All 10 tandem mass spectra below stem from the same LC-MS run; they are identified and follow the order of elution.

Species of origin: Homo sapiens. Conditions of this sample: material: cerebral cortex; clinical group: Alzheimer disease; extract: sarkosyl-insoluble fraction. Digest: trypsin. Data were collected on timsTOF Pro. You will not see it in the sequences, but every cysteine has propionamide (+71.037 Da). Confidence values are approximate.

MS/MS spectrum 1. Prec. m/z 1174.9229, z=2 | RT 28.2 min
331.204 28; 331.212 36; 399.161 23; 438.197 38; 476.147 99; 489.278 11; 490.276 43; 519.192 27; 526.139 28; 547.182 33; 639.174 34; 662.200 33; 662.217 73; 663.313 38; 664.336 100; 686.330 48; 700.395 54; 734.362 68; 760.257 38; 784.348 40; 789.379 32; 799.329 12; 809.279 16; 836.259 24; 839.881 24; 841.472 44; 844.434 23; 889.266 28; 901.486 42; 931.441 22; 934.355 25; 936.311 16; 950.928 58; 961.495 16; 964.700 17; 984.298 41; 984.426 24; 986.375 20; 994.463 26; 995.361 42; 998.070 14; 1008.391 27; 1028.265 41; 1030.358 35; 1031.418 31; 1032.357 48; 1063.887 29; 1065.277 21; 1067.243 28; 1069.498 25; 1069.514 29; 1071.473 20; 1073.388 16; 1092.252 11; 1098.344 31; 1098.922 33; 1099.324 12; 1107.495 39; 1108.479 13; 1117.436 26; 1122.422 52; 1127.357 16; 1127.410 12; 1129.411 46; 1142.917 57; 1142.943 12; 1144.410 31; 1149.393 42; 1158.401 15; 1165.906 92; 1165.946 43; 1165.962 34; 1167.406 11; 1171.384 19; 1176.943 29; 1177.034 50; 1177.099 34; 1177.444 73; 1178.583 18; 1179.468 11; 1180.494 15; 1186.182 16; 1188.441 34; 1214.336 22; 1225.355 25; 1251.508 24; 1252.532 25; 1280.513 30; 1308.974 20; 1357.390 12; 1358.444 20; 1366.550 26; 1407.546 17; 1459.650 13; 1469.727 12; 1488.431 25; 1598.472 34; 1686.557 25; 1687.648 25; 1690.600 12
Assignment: CDADADCM[Oxidation]DGSDEEACGTGVR, very strong
Calculated mass: 2347.8297 Da; Share of listed intensity explained: 20%; Protein match: Prolow-density lipoprotein receptor-related protein 1 (LRP1, Q07954); Residues: 3632-3652
Assignments: {"b4": 476.147, "precursor-H2O++": 1165.906, "y7": 734.362, "precursor-CH4SO++": 1142.917, "y10": 1107.495, "y6": 663.313, "y3": 331.212, "b6": 662.200, "b5": 547.182, "y13": 1366.550, "y15": 1687.648, "b7": 836.259, "y12": 1251.508, "b12": 1357.390, "y5": 489.278}

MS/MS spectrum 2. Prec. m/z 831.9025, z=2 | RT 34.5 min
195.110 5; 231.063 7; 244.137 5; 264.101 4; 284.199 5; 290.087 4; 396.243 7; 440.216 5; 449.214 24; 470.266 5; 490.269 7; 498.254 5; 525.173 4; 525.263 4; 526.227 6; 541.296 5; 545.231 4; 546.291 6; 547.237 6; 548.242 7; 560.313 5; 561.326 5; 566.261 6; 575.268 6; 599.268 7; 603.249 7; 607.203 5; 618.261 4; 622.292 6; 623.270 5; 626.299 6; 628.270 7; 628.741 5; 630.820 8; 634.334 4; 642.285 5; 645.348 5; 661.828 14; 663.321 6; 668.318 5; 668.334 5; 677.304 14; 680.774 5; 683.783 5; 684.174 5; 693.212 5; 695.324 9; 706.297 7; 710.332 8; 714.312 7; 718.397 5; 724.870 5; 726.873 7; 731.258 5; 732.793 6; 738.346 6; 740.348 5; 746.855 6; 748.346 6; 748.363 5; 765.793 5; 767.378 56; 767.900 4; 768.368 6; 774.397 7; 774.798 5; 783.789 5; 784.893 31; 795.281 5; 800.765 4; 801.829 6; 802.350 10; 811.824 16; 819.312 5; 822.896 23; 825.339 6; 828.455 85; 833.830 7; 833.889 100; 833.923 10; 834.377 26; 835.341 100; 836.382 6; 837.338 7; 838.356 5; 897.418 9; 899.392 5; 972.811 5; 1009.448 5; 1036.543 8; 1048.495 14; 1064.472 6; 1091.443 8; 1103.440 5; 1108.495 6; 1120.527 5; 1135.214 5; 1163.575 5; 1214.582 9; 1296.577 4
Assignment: EYRPCDPQLVSER, strong
Calculated mass: 1661.7832 Da; Share of listed intensity explained: 29%; Protein match: Spectrin beta chain, non-erythrocytic 2 (SPTBN2, O15020); Residues: 603-615
Assignments: {"b6": 835.341, "y7": 828.455, "y12++": 767.378, "b3": 449.214, "precursor-H2O++": 822.896, "y10": 1214.582}

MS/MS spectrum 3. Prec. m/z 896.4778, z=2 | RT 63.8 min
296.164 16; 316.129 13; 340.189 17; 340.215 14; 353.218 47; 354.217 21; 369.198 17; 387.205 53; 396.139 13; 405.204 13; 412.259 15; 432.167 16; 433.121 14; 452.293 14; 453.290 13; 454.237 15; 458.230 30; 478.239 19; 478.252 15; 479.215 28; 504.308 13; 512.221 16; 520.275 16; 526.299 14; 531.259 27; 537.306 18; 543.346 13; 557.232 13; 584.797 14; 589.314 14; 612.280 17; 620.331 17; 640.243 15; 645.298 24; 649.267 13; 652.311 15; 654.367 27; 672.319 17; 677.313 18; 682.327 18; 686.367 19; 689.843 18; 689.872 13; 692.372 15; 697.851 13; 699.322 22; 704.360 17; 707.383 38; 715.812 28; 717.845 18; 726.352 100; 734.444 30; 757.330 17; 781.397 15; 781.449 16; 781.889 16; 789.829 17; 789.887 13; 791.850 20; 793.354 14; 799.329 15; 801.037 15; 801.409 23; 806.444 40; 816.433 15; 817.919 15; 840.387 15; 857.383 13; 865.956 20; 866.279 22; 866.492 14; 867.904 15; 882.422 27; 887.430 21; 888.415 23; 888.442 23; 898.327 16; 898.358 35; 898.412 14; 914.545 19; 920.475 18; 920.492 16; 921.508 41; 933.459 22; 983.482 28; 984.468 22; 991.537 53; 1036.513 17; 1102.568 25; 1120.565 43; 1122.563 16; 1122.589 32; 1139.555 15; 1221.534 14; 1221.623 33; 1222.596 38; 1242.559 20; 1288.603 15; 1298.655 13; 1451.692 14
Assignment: VLCALTEANVQYAAVR, strong
Calculated mass: 1790.9349 Da; Share of listed intensity explained: 19%; Protein match: Tyrosine-protein phosphatase non-receptor type 23 (PTPN23, Q9H3S7); Residues: 626-641
Assignments: {"y9": 991.537, "b3": 387.205, "y10": 1120.565, "y7": 806.444, "y6": 707.383, "y11": 1221.623, "b6-H2O": 654.367, "y10-H2O": 1102.568, "b7": 801.409, "b3-H2O": 369.198, "y14-NH3++": 781.889, "y8": 920.492, "y14-H2O++": 781.397}

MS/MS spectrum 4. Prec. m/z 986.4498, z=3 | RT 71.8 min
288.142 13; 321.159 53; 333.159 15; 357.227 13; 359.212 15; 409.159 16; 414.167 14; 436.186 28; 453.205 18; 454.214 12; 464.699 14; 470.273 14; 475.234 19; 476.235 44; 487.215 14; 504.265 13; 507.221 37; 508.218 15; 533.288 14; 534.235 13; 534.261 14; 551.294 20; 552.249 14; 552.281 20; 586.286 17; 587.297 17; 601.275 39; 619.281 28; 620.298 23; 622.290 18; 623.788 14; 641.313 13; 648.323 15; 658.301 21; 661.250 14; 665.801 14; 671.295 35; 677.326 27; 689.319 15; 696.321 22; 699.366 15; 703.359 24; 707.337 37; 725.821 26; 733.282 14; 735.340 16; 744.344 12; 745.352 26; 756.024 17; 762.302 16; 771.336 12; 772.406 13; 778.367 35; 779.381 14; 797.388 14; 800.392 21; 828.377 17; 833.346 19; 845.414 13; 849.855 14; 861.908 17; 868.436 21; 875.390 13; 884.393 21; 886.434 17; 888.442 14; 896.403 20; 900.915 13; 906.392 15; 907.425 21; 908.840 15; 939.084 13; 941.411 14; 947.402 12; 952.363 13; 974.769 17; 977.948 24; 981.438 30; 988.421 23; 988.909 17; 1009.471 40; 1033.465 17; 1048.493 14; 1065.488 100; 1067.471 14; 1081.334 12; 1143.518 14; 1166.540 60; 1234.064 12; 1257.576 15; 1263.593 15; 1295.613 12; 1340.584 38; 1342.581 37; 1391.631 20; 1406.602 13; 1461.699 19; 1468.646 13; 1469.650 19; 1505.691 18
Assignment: AAFGQGSGPIM[Oxidation]LDEVQCTGTEASLADCK, very strong
Calculated mass: 2956.3253 Da; Share of listed intensity explained: 35%; Protein match: Galectin-3-binding protein (LGALS3BP, Q08380); Residues: 77-104
Assignments: {"y10": 1065.488, "y11": 1166.540, "y2": 321.159, "b7-H2O": 601.275, "y12": 1340.584, "y4": 507.221, "y6": 707.337, "y7": 778.367, "b7": 619.281, "y3": 436.186, "y13-H2O++": 725.821, "y5": 620.298, "y8": 907.425, "b10-H2O": 868.436, "b8-H2O": 658.301, "b5": 475.234, "y13 M+1": 1469.650, "b10": 886.434, "b11": 1033.465, "int PIM[Oxidation]LD": 586.286, "y16++": 906.392, "y6-H2O": 689.319, "y13": 1468.646, "y8++": 454.214}

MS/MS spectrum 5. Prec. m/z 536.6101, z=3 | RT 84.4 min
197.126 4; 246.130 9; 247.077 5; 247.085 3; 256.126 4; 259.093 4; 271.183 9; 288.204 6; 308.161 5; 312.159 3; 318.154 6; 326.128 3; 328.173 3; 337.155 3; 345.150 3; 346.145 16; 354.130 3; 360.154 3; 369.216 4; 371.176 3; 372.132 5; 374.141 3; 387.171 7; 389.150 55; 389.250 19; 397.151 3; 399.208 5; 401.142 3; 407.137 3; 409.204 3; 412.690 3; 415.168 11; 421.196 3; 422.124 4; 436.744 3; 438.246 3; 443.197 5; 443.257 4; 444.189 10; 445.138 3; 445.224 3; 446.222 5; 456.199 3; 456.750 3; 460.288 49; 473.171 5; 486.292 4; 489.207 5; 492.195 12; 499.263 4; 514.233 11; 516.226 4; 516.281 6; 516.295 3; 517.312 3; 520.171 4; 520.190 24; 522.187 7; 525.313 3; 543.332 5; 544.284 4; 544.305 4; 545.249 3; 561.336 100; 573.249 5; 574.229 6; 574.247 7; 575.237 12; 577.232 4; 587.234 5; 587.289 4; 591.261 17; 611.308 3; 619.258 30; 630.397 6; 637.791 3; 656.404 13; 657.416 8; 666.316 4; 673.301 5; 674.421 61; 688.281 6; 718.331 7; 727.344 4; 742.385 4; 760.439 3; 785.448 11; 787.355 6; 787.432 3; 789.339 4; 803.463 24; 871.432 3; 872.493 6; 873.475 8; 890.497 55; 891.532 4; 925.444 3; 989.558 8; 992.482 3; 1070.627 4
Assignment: CVDMVVSELTATIR, very strong
Calculated mass: 1606.8059 Da; Share of listed intensity explained: 63%; Protein match: Isoform 2 of Dynamin-1 (DNM1, Q05193-2); Residues: 427-440
Assignments: {"y5": 561.336, "y6": 674.421, "y8": 890.497, "b3": 389.150, "y4": 460.288, "b5": 619.258, "y7": 803.463, "b4": 520.190, "y3": 389.250, "a5": 591.261, "int VDM": 346.145, "y6-H2O": 656.404, "a4": 492.195, "y7-H2O": 785.448, "a2": 246.130, "y8-NH3": 873.475, "y9": 989.558, "b6": 718.331, "y2": 288.204, "b7-H2O": 787.355, "y8-H2O": 872.493, "int DM": 247.077, "y5-H2O": 543.332, "y4-NH3": 443.257, "y5-NH3": 544.305, "y10-H2O": 1070.627, "y8-H2O++": 436.744}

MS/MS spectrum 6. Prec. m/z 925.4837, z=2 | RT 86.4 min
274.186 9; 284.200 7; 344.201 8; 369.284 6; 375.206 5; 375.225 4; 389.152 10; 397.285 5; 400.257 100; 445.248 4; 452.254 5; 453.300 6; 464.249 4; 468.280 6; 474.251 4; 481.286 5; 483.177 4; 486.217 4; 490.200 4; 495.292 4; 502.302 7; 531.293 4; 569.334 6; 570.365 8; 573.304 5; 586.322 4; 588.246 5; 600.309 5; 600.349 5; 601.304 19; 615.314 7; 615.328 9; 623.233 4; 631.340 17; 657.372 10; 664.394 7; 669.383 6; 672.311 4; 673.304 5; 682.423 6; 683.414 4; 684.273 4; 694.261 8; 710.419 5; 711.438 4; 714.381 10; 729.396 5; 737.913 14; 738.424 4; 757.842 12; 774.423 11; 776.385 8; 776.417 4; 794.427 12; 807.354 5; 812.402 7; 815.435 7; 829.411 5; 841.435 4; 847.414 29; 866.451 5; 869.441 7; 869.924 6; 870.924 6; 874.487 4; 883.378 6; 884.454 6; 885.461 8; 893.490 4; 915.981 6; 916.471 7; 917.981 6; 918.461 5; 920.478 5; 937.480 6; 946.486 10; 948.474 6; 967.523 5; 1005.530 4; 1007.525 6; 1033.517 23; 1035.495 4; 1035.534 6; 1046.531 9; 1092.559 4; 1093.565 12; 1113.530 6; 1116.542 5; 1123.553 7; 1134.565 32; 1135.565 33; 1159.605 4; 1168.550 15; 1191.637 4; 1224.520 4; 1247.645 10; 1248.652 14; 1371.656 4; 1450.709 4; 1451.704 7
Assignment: ILGLGDLGCYGM[Oxidation]GIPVGK, very strong
Calculated mass: 1848.9478 Da; Share of listed intensity explained: 24%; Protein match: NADP-dependent malic enzyme, mitochondrial (ME3, Q16798); Residues: 191-208
Assignments: {"y4": 400.257, "y11": 1168.550, "y8": 774.423, "y6": 570.365, "b3": 284.200, "y16++": 812.402, "precursor-H2O++": 916.471, "b7-H2O": 664.394, "b7": 682.423, "y9": 937.480, "b6": 569.334, "b4": 397.285, "y8-CH4SO": 710.419, "y9-NH3": 920.478, "precursor-CH4SO++": 893.490, "b14": 1450.709}
Looks chimeric with: VLMEQLTSVSEELDVR/2 at m/z 924.48, with b3 344.201, y4 502.302, b5 601.304, b7 815.435, y8 946.486, y9 1033.517, y10 1134.565

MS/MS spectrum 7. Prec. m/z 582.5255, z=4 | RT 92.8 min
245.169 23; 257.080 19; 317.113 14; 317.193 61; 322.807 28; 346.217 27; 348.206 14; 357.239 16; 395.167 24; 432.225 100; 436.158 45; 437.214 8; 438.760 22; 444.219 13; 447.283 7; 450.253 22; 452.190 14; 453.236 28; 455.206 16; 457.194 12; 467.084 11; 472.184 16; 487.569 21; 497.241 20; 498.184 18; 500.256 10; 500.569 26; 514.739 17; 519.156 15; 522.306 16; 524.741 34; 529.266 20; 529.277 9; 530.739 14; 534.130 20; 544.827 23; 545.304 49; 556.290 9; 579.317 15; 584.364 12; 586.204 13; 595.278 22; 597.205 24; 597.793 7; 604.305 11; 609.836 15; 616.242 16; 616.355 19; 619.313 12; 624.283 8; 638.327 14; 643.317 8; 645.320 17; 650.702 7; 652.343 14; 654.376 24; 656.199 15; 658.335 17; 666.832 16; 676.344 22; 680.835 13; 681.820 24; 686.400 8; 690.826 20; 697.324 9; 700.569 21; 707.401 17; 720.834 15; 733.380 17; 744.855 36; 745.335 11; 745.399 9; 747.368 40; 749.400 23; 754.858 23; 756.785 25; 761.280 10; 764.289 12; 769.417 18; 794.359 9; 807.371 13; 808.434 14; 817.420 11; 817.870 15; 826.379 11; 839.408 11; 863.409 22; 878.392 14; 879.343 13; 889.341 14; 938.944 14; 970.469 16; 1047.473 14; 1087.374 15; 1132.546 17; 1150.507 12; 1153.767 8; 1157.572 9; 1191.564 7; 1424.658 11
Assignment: LDNCHSTPLHVAEYMLDAAR, strong
Calculated mass: 2326.0834 Da; Share of listed intensity explained: 20%; Protein match: Glycogen debranching enzyme (AGL, P35573); Residues: 525-544
Assignments: {"y4": 432.225, "y3": 317.193, "y5": 545.304, "b13++": 744.855, "b10++": 595.278, "y6": 676.344, "y6-H2O": 658.335, "b14-NH3++": 817.870, "y7": 839.408, "b14++": 826.379, "y16+++": 604.305}

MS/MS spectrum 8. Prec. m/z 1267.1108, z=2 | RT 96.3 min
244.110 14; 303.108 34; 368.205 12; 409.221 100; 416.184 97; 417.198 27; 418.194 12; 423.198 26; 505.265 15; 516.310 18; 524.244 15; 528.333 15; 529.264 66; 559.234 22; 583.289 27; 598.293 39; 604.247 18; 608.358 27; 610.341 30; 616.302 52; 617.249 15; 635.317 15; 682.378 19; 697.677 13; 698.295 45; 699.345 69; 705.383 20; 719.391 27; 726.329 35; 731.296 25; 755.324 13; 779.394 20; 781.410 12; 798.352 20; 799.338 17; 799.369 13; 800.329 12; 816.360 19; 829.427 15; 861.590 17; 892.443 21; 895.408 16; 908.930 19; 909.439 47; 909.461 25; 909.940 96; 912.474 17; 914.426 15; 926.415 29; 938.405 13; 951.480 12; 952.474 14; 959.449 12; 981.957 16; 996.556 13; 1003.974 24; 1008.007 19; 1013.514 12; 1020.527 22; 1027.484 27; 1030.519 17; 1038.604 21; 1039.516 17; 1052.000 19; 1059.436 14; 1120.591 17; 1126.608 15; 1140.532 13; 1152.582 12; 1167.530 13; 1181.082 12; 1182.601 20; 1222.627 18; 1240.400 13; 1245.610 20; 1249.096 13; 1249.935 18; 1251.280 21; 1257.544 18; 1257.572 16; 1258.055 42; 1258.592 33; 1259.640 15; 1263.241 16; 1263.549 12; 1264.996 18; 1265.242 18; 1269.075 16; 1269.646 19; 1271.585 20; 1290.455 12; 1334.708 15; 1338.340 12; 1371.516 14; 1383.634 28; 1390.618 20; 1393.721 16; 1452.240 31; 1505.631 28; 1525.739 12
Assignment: [Acetyl]-MELLSTPHSIEINNITCDSFR, strong
Calculated mass: 2532.1989 Da; Share of listed intensity explained: 33%; Protein match: Phytanoyl-CoA hydroxylase-interacting protein (PHYHIP, Q92561); Residues: 1-21
Assignments: {"y3": 409.221, "b3": 416.184, "b16-NH3++": 909.940, "b6-H2O": 699.345, "b4": 529.264, "b5": 616.302, "y5": 698.295, "b5-H2O": 598.293, "precursor-NH3++": 1258.592, "int STPH": 423.198, "b16-H2O++": 909.461, "y15++": 908.930, "y6": 799.338, "b12": 1393.721, "y7-NH3": 895.408, "y4": 524.244, "y9": 1140.532, "y16++": 959.449}

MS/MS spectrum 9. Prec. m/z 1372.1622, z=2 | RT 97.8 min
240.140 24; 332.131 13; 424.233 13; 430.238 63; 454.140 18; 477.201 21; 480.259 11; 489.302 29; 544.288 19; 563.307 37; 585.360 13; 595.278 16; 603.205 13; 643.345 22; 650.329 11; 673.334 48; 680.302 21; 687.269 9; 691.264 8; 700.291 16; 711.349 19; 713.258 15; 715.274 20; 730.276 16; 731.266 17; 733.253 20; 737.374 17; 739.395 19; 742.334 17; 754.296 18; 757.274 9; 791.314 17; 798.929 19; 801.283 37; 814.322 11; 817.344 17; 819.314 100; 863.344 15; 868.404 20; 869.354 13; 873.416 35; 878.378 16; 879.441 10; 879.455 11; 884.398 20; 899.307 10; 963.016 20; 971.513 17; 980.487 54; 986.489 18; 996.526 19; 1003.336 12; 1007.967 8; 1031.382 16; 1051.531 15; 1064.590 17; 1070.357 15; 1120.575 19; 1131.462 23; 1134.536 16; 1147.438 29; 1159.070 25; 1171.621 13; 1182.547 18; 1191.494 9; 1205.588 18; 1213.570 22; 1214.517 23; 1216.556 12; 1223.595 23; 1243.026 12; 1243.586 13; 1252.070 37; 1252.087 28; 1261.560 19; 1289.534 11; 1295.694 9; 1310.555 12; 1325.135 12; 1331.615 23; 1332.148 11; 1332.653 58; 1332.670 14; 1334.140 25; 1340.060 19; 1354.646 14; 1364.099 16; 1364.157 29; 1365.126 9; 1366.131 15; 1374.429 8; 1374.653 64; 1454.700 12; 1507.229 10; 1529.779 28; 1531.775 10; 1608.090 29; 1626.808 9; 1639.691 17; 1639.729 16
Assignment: SEASEWEPNAISFPLVLDDVNPSAR, strong
Calculated mass: 2742.3137 Da; Share of listed intensity explained: 19%; Protein match: Discoidin domain-containing receptor 2 (DDR2, Q16832); Residues: 308-332
Assignments: {"b7": 819.314, "y4": 430.238, "y8": 873.416, "y14": 1529.779, "b11": 1214.517, "y6": 643.345, "y18++": 963.016, "y5": 544.288, "y20++": 1120.575, "y9": 986.489, "a7": 791.314, "y12": 1295.694}

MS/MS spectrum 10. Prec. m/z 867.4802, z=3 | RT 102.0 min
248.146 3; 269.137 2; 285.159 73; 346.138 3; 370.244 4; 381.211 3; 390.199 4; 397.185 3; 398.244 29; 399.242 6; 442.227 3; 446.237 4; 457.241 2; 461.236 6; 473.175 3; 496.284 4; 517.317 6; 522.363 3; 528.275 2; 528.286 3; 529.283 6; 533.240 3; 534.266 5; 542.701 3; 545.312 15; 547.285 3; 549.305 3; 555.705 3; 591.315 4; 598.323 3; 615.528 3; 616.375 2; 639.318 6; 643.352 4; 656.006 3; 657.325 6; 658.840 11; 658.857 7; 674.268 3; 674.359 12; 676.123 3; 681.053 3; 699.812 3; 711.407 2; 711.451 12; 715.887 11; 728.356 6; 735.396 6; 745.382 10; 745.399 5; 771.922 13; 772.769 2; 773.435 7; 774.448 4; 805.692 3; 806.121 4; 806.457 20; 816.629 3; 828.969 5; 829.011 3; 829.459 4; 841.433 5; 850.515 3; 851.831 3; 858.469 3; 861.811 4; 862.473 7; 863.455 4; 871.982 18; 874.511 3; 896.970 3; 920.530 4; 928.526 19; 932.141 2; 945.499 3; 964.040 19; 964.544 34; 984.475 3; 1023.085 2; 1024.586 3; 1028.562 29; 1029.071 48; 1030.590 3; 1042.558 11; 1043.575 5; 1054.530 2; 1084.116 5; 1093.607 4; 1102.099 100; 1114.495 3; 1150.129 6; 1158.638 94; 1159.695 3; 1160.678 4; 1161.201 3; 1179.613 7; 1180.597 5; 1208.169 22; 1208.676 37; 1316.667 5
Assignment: NAVLFEAISLIIHHDSEPNLLVR, very strong
Calculated mass: 2599.4122 Da; Share of listed intensity explained: 73%; Protein match: AP-2 complex subunit alpha-2 (AP2A2, O94973); Residues: 306-328
Assignments: {"y19++": 1102.099, "y20++": 1158.638, "b3": 285.159, "y18++ M+1": 1029.071, "y21++ M+1": 1208.676, "y17++ M+1": 964.544, "y18++": 1028.562, "b4": 398.244, "y21++": 1208.169, "y16++": 928.526, "y17++": 964.040, "y15++": 871.982, "b5": 545.312, "y13++": 771.922, "b6": 674.359, "y6": 711.451, "y9": 1042.558, "y11++": 658.840, "b7": 745.382, "y10": 1179.613, "int LFEA": 461.236, "b7-NH3": 728.356, "a5": 517.317, "b6-NH3": 657.325, "y20-NH3++": 1150.129, "y11": 1316.667, "b8-NH3": 841.433, "y22+++": 829.459, "precursor-NH3+++": 861.811, "y15-NH3++": 863.455, "int LFE": 390.199, "y3-NH3": 370.244, "b4-NH3": 381.211, "b8": 858.469, "b9": 945.499, "b5-NH3": 528.286, "b13++": 711.407}